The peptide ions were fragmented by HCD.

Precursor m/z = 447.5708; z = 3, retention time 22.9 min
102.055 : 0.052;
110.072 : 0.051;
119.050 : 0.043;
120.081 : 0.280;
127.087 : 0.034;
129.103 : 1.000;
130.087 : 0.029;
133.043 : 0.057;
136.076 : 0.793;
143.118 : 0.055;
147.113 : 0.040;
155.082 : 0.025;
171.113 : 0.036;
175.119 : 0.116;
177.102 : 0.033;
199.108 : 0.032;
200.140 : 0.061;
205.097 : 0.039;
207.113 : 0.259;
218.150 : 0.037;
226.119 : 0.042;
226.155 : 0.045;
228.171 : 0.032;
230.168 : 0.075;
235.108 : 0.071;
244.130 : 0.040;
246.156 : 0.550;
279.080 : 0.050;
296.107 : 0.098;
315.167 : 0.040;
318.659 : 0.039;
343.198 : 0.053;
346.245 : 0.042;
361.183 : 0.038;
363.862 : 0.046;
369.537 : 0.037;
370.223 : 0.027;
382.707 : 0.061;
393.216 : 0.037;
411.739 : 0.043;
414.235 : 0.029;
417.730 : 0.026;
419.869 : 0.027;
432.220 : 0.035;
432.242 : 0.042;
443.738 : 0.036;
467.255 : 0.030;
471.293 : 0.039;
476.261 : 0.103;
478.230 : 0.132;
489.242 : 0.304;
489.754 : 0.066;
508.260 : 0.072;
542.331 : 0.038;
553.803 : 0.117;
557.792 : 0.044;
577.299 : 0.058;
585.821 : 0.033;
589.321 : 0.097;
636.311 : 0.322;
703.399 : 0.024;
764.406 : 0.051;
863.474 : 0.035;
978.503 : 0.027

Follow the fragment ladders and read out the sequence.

The uncharged mass of the precursor at m/z 447.5708 (3+) is 1339.691 Da.

Starting from water plus a proton (19.018), the y series reads from the C-terminus:
y1 175.119: +156.101 = R
y2 246.156: +71.037 = A
y3 361.183: +115.027 = D
y4 432.220: +71.037 = A
y5 489.242: +57.022 = G
y6 636.311: +147.069 = F
y7 764.406: +128.095 = K
y8 863.474: +99.068 = V
y9 978.503: +115.029 = D
Mass difference, last y ion to MH+: 362.19 = a stretch of undetermined residues

We read the b series from the N-terminus, starting from a proton (1.007):
b2 235.108: +234.101 = perhaps A + Y, or F + S, or H + P (order unknown)
b4 478.230: +243.122 = perhaps D + K, or R + S (order unknown)
b5 577.299: +99.069 = V

The complement of y 978.503 lies 128.09 from b 235.108: K

So far the sequence reads [234.101]KDVKFGADAR, with masses in place of the unread parts.

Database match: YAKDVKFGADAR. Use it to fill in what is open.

YA accounts for the 234.101 gap (calc. 234.100).
Peptide mass: 1339.688 Da (calculated).

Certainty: 0.99
Assigned peaks: 120.081 (Imm-F) | 136.076 (Imm-Y) | 175.119 (y1) | 177.102 (internal FG-CO) | 200.140 (internal AK) | 205.097 (internal FG) | 207.113 (a2) | 228.171 (internal VK) | 235.108 (b2) | 244.130 (internal KD) | 246.156 (y2) | 315.167 (internal AKD) | 318.659 (y6²⁺) | 343.198 (internal KDV) | 361.183 (y3) | 369.537 (y10³⁺) | 382.707 (y7²⁺) | 393.216 (y11³⁺) | 414.235 (internal AKDV) | 417.730 (b7-H2O²⁺) | 432.220 (y4) | 432.242 (y8²⁺) | 471.293 (internal KDVK) | 478.230 (b4) | 489.242 (y5) | 489.754 (y9²⁺) | 553.803 (y10²⁺) | 577.299 (b5) | 589.321 (y11²⁺) | 636.311 (y6) | 764.406 (y7) | 863.474 (y8) | 978.503 (y9)